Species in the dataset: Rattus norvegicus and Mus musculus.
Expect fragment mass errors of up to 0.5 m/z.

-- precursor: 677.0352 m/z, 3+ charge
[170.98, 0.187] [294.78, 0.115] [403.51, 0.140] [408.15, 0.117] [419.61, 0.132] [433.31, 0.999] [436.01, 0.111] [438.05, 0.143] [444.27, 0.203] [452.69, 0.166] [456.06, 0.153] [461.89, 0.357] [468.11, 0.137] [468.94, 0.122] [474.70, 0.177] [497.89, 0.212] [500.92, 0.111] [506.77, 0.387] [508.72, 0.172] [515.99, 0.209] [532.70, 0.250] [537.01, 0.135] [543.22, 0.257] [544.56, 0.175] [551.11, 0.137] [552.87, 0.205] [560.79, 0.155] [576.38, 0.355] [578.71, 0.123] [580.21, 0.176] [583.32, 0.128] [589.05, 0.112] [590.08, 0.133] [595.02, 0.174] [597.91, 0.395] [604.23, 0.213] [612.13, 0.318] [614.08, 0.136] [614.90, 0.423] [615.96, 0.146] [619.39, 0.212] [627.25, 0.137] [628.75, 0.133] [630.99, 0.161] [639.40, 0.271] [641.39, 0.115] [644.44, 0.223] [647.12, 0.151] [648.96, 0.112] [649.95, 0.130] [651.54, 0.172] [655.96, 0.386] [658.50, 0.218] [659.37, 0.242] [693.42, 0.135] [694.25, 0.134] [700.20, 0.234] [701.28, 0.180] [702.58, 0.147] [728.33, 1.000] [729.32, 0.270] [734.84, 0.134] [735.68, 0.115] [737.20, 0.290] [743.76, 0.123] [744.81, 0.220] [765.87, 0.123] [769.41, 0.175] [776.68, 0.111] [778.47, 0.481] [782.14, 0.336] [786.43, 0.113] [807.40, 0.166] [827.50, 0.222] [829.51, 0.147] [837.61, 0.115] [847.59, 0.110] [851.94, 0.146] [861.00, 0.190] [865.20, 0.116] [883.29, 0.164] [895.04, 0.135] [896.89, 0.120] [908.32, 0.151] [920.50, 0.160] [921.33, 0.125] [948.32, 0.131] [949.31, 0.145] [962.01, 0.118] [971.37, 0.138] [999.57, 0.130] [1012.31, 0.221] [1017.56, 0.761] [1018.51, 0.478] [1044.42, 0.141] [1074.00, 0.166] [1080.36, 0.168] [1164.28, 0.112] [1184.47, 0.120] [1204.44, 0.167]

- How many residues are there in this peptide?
  18 amino acid residues.

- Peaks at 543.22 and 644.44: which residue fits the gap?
  With a residue mass of 101.05, threonine (T) matches the gap of 101.22.

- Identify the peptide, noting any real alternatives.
  RSSQGVLHM(ox)PLYTSPIVK 0.99

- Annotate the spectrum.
  b8 2+ at 433.31, y4 at 456.06, b9 2+ at 506.77, y5 at 543.22, b11 2+ at 612.13, y6 at 644.44, y11 2+ at 651.54, b12 2+ at 693.42, b7 at 728.33, b7 M+1 at 729.32, b13 2+ at 743.76, b14-H2O 2+ at 778.47, y7 at 807.40, y8 at 920.50, b9 at 1012.31, y9 at 1017.56, y9 M+1 at 1018.51

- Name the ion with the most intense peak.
  m/z 728.33 is identified as b7, representing the first 7 residues (RSSQGVL), charge 1+.

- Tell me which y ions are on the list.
  y4, y5, y6, y7, y8, y9 and y11.

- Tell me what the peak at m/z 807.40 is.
  Ion: y7. m/z: 807.40. Corresponds to the last 7 residues (YTSPIVK), charge 1+.